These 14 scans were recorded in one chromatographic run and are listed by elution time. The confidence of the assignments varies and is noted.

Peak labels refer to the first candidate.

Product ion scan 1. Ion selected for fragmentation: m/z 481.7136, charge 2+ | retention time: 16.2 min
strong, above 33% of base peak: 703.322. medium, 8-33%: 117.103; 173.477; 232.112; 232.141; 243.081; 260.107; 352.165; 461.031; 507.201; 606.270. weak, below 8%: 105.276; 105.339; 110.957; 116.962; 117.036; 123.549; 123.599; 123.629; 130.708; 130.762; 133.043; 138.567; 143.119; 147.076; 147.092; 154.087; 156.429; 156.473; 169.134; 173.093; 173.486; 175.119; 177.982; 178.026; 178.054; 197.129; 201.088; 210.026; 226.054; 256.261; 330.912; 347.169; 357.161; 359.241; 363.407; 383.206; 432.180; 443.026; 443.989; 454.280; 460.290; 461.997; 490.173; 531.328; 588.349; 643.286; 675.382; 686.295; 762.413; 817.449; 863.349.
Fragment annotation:
  133.043 immonium C(cam)
  169.134 internal-PV-CO
  175.119 y1
  197.129 internal-PV
  232.112 a2
  232.141 y2
  260.107 b2
  347.169 y3
  352.165 y6++
  357.161 b3
  432.180 y7++
  490.173 y4-NH3
  507.201 y4
  606.270 y5
  686.295 y6-NH3
  703.322 y6
  863.349 y7
Ranked matches:
  VC[Carbamidomethyl]PVC[Carbamidomethyl]DGR, 99%
Modified residues: carbamidomethylation on C2 and carbamidomethylation on C5
Formula: C37H63N13O13S2
Calculated monoisotopic mass: 961.4110 Da
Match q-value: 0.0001
Protein: Dehydrogenase, FMN-dependent family (DVU_2784, Q727S1)
Protein's organism: Nitratidesulfovibrio vulgaris
Precursor neutral mass: 961.413 Da

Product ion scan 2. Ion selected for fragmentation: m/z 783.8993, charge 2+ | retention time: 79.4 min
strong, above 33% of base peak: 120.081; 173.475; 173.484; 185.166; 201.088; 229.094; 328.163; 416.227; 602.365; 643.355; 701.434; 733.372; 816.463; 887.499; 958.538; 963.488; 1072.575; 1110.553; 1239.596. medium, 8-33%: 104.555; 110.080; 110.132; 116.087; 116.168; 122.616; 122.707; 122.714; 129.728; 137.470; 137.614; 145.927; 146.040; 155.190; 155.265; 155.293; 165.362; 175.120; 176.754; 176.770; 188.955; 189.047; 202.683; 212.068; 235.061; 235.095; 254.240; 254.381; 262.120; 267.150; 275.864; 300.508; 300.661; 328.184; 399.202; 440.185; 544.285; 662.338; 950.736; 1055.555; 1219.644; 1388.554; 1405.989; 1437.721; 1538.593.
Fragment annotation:
  120.081 immonium F
  175.120 y1
  201.088 b2
  602.365 y6
  701.434 y7
  816.463 y8
  887.499 y9
  958.538 y10
  1055.555 y11-NH3
  1072.575 y11
  1219.644 y12
Ranked matches:
  AEFFNAADVTAAAIR, 99%
Modified residues: none
Formula: C70H107N19O22
Calculated monoisotopic mass: 1565.7838 Da
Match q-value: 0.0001
Protein: Rubrerythrin diiron-binding domain-containing protein (DVU_2398, Q729F3)
Protein's organism: Nitratidesulfovibrio vulgaris
Precursor neutral mass: 1565.784 Da
Likely also present: NNVEFMVADEASLK, charge 2, m/z 783.88; its peaks: b2 229.094, b3 328.163, y6 662.338, y7 733.372, y9 963.488, y10 1110.553, y11 1239.596

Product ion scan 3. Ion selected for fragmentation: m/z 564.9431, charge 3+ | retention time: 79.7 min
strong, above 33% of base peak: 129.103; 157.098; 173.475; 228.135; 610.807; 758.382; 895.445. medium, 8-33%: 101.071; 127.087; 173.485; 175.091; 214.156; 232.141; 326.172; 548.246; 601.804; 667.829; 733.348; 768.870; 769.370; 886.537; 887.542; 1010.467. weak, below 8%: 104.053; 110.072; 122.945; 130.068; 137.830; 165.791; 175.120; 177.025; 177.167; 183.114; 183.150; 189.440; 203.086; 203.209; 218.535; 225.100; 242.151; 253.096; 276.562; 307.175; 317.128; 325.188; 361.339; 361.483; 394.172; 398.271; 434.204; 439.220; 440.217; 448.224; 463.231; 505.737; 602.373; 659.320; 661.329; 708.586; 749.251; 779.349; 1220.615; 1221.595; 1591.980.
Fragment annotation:
  104.053 immonium M
  110.072 immonium H
  129.103 a2
  157.098 b2
  175.091 internal-AM-CO
  175.120 y1
  203.086 internal-AM
  225.100 internal-DH-CO
  228.135 b3
  232.141 y2
  253.096 internal-DH
  317.128 internal-AMN
  325.188 internal-NPI
  326.172 internal-PID
  439.220 y9-H2O++
  440.217 internal-NPID
  448.224 y9++
  463.231 internal-PIDH
  505.737 y10++
  601.804 y12-H2O++
  610.807 y12++
  659.320 y13-NH3++
  667.829 y13++
  733.348 y14++
  758.382 y8
  768.870 y15++
  769.370 y15++ M+1
  895.445 y9
  1010.467 y10
  1220.615 y12
Ranked matches:
  GVAMNPIDHP[Oxidation]LGGGEGR, 95%
Modified residues: oxidation on P10
Formula: C70H113N23O24S
Calculated monoisotopic mass: 1691.8050 Da
Protein: Large ribosomal subunit protein uL2 (rplB, Q72CH7)
Protein's organism: Nitratidesulfovibrio vulgaris
Precursor neutral mass: 1691.807 Da

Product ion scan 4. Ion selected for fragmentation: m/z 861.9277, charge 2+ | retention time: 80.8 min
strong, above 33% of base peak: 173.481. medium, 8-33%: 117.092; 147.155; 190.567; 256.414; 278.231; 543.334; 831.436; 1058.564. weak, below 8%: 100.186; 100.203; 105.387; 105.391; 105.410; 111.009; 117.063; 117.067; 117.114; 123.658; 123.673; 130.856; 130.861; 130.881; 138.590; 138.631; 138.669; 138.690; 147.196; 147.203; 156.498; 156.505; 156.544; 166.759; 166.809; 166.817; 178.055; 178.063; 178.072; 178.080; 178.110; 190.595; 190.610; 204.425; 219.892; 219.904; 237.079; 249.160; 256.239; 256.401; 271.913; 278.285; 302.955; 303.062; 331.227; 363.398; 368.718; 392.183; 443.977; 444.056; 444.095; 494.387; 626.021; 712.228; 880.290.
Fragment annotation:
  249.160 a2
  392.183 b3
  831.436 y7
  1058.564 y9
Ranked matches:
  YLDC[Carbamidomethyl]LNINSIDLNR, 60%
  something unlisted, 40%
Precursor neutral mass: 1721.841 Da

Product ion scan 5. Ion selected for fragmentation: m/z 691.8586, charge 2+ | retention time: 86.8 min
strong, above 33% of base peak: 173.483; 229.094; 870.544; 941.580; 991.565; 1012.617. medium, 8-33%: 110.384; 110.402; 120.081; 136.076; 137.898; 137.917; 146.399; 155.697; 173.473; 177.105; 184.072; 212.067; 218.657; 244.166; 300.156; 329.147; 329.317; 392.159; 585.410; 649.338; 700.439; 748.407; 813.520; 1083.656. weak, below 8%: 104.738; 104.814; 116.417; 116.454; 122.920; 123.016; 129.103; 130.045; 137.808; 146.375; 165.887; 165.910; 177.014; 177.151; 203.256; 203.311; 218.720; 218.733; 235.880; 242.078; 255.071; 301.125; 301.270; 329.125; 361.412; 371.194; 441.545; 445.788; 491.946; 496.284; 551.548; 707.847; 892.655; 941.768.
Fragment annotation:
  120.081 immonium F
  129.103 y1-H2O
  136.076 immonium Y
  212.067 b2-NH3
  229.094 b2
  244.166 y2
  392.159 b3
  496.284 y9++
  991.565 y9
Ranked matches:
  NNYPYGLFAVPK, 90%
Modified residues: none
Formula: C67H95N15O17
Calculated monoisotopic mass: 1381.7030 Da
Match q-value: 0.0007
Protein: Phenylacetate-coenzyme A ligase (paaK-2, Q72BM0)
Protein's organism: Nitratidesulfovibrio vulgaris
Precursor neutral mass: 1381.703 Da
Likely also present: ADIAAAGLDLVVVR, charge 2, m/z 691.90; its peaks: b3 300.156, b4 371.194, y5 585.410, y6 700.439, y7 813.520, y8 870.544, y9 941.580, y10 1012.617, y11 1083.656

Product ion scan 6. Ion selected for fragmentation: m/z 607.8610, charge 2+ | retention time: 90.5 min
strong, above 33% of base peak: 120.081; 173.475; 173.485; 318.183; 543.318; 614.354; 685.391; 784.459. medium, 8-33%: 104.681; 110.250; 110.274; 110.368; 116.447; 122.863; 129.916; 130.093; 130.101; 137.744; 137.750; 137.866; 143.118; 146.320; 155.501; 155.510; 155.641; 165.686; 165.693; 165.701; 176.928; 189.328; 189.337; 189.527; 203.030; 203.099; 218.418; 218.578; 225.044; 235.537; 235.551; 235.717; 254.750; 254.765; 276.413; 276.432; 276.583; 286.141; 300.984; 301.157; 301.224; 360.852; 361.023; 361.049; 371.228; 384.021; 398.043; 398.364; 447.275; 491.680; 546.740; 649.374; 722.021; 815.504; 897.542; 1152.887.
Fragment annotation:
  120.081 immonium F
  143.118 a2
  318.183 b3
  543.318 y5
  614.354 y6
  685.391 y7
  784.459 y8
  897.542 y9
Ranked matches:
  GLFLVAAPEGLK, 90%
Modified residues: none
Formula: C58H95N13O15
Calculated monoisotopic mass: 1213.7071 Da
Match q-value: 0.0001
Protein: Uracil phosphoribosyltransferase (upp, Q72DA4)
Protein's organism: Nitratidesulfovibrio vulgaris
Precursor neutral mass: 1213.707 Da

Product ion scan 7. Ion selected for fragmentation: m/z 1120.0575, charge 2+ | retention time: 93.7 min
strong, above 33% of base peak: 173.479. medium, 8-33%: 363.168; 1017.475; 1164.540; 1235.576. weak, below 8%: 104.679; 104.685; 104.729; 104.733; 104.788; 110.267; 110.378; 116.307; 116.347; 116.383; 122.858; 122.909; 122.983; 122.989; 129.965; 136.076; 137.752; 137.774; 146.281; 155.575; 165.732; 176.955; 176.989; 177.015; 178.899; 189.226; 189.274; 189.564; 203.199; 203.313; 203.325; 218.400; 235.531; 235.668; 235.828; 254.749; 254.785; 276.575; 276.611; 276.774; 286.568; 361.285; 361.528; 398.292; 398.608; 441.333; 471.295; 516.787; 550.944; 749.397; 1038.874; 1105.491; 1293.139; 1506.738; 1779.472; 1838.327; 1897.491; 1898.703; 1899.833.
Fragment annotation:
  136.076 immonium Y
  363.168 b3
  1017.475 y9
  1164.540 y10
  1235.576 y11
  1506.738 y14
Ranked matches:
  YQAAVSLGTLAFPEAADC[Carbamidomethyl]LNK, 90%
Modified residues: carbamidomethylation on C18
Formula: C99H155N25O32S
Calculated monoisotopic mass: 2238.0991 Da
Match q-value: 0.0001
Protein: PBS lyase HEAT domain protein repeat-containing protein (DVU_2077, Q72AC0)
Protein's organism: Nitratidesulfovibrio vulgaris
Precursor neutral mass: 2238.100 Da

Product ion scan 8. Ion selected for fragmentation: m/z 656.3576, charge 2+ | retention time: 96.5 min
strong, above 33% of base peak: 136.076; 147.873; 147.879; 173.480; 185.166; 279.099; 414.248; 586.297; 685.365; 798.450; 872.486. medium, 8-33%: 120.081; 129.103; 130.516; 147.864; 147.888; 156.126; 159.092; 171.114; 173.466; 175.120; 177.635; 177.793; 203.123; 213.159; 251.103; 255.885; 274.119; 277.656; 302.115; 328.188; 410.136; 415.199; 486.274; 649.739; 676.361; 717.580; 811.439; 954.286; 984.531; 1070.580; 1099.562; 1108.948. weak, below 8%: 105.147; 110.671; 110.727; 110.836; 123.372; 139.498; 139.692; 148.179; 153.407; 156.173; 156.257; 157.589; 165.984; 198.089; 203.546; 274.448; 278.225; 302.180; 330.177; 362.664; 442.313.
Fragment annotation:
  159.092 immonium W
  175.120 y1
  185.166 a2
  213.159 b2
  328.188 b3
  414.248 y4
  415.199 internal-LDW
  586.297 y6
  685.365 y7
  798.450 y8
  984.531 y9
  1099.562 y10
Ranked matches:
  VLDWLVGDPAAR, 99%
Modified residues: none
Formula: C60H94N16O17
Calculated monoisotopic mass: 1310.6983 Da
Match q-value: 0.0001
Protein: Oxidoreductase, FAD/iron-sulfur cluster-binding domain protein (DVU_3071, Q726N5)
Protein's organism: Nitratidesulfovibrio vulgaris
Precursor neutral mass: 1310.701 Da

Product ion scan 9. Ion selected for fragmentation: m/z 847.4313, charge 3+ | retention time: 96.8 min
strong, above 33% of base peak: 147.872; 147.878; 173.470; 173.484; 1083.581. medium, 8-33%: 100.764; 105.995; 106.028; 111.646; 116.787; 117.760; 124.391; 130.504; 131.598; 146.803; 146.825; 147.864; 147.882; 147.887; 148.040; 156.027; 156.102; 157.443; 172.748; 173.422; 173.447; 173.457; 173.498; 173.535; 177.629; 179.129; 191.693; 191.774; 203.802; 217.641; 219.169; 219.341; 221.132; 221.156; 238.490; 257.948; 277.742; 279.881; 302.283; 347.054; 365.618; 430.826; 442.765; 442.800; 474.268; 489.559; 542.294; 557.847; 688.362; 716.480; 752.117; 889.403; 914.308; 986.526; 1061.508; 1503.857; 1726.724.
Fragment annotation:
  474.268 y4
  542.294 y10++
  688.362 y6
  986.526 y9
  1061.508 b9
  1083.581 y10
Ranked matches:
  IWSPQSQAYPDLAPGQIVDLEGR, 60%
  something unlisted, 40%
Precursor neutral mass: 2539.272 Da

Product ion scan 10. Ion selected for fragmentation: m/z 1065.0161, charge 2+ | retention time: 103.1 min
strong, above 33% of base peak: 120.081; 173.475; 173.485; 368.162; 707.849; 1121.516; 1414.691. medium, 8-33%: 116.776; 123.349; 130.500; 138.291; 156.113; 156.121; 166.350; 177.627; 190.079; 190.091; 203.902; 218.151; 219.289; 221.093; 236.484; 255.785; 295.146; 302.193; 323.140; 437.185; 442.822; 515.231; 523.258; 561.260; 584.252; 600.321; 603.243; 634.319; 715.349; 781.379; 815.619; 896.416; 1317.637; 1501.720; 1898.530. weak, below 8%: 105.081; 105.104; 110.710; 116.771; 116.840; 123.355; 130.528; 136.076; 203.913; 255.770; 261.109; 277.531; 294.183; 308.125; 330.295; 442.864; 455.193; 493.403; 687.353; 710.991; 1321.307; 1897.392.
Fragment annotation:
  120.081 immonium F
  136.076 immonium Y
  218.151 y2
  221.093 b2
  294.183 internal-PPV
  295.146 internal-FF
  368.162 b3
  515.231 b4
  561.260 y10++
  603.243 internal-PQDFD
  634.319 internal-PPVPQD
  687.353 a6
  707.849 y13++
  715.349 b6
  781.379 y7
  1121.516 y10
  1317.637 y12
  1414.691 y13
  1501.720 y14
Ranked matches:
  GYFFLSPPVPQDFDTAEAK, 99%
Modified residues: none
Formula: C101H141N21O30
Calculated monoisotopic mass: 2128.0153 Da
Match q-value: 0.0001
Protein: Amino acid ABC transporter, periplasmic-binding protein (DVU_0712, Q72E67)
Protein's organism: Nitratidesulfovibrio vulgaris
Precursor neutral mass: 2128.018 Da

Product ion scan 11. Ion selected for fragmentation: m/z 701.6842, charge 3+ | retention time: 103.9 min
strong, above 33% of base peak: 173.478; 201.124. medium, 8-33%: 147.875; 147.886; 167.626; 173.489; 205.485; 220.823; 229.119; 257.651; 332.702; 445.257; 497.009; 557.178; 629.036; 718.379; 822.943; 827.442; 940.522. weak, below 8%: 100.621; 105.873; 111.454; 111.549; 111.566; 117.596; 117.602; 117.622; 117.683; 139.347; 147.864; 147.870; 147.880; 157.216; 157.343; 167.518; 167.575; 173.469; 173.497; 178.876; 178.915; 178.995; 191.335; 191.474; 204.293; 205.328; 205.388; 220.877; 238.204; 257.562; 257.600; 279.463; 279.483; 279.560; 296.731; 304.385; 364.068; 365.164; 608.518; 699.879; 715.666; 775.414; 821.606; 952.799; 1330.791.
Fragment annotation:
  201.124 a2
  229.119 b2
  822.943 y15++
  827.442 y8
  940.522 y9
Ranked matches:
  DLDDPLLDEHLGPQADALR, 60%
  something unlisted, 40%
Precursor neutral mass: 2102.031 Da

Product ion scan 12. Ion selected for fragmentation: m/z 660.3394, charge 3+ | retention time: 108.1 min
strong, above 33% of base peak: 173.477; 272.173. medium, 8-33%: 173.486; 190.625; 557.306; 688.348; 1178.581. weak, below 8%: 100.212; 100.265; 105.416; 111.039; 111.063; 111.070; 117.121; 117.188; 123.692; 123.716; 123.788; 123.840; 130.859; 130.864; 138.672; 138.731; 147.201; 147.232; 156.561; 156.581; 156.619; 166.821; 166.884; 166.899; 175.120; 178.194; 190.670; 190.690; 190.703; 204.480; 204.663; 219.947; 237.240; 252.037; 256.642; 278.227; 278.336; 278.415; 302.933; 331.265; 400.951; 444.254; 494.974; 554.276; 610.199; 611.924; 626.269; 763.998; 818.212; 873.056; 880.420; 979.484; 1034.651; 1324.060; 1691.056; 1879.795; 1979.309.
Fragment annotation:
  175.120 y1
  272.173 y2
  554.276 b11++
  557.306 y5
  688.348 y6
  880.420 b8
  979.484 b9
  1178.581 b12
Ranked matches:
  IQLHTDGDVAGALMAVDPR, 90%
Modified residues: none
Formula: C84H139N25O28S
Calculated monoisotopic mass: 1977.9942 Da
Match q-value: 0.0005
Protein: Fructose-1,6-bisphosphatase (glpX, Q72BU5)
Protein's organism: Nitratidesulfovibrio vulgaris
Precursor neutral mass: 1977.996 Da

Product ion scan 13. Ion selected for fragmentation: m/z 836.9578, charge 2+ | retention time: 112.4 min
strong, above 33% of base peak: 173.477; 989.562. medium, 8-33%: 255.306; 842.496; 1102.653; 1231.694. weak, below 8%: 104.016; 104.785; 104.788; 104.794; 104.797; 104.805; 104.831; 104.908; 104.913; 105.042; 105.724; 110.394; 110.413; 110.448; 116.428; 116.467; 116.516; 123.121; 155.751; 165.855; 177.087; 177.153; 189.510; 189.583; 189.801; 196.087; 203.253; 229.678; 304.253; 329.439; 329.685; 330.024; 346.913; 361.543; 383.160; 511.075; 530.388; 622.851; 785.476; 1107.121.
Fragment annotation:
  785.476 y7
  842.496 y8
  989.562 y9
  1102.653 y10
  1231.694 y11
Ranked matches:
  IAQEEIFGPVLAVMR, 90%
Modified residues: none
Formula: C76H125N19O21S
Calculated monoisotopic mass: 1671.9018 Da
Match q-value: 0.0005
Protein: L-glutamate gamma-semialdehyde dehydrogenase (putA, Q725V6)
Protein's organism: Nitratidesulfovibrio vulgaris
Precursor neutral mass: 1671.901 Da

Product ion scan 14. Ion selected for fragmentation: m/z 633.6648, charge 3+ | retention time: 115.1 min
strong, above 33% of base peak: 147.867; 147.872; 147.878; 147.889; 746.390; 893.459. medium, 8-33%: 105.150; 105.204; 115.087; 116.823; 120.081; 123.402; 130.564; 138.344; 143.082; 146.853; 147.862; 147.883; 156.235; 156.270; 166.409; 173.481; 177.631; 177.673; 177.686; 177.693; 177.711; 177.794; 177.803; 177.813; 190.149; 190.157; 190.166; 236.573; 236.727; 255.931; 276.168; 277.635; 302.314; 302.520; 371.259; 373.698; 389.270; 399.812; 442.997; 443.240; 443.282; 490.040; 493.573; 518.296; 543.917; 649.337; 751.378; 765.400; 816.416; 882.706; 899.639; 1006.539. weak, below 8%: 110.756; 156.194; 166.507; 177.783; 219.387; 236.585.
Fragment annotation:
  115.087 a2
  120.081 immonium F
  143.082 b2
  276.168 y2
  373.698 y6++
  518.296 y4
  649.337 y5
  746.390 y6
  893.459 b10
  1006.539 b11
Ranked matches:
  AALDSGAHGIIFPMIETR, 90%
Modified residues: none
Formula: C84H135N23O25S
Calculated monoisotopic mass: 1897.9720 Da
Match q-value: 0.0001
Protein: HPCH/HPAI aldolase family protein (DVU_0343, Q72F71)
Protein's organism: Nitratidesulfovibrio vulgaris
Precursor neutral mass: 1897.973 Da

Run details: Species of origin: Nitratidesulfovibrio vulgaris str. Hildenborough. Conditions of this sample: strain: Hildenborough DSM 644; material: whole cell pellet; treatment: no sulfamethoxazole; dose: 0 µM; medium: hydrogen, acetate, sulfate; time: day 31, late stationary phase; extract: tryptic digest of crude extract. The protease used was trypsin. Acquisition details: instrument Orbitrap Fusion, fragmentation HCD.